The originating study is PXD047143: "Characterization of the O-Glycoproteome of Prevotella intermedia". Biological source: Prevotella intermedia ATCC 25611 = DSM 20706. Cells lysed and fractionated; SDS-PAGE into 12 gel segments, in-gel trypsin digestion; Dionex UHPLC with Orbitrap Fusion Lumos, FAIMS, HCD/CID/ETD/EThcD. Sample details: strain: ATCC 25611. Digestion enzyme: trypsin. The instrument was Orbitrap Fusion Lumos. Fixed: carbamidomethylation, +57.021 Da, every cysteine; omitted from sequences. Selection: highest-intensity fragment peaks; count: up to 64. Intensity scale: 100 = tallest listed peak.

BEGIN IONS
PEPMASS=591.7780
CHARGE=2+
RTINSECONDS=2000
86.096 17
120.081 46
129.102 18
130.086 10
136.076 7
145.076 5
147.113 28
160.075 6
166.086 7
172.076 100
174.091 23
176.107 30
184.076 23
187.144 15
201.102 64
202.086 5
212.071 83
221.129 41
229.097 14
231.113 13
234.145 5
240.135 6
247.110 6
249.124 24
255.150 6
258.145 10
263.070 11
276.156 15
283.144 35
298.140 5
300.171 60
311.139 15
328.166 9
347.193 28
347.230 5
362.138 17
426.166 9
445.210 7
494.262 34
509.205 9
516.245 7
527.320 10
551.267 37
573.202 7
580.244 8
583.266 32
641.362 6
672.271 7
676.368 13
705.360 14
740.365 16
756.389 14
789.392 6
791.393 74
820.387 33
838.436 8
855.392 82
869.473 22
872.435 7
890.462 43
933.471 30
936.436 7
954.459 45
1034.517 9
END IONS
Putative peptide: unassigned
Measured neutral mass: 1181.541 Da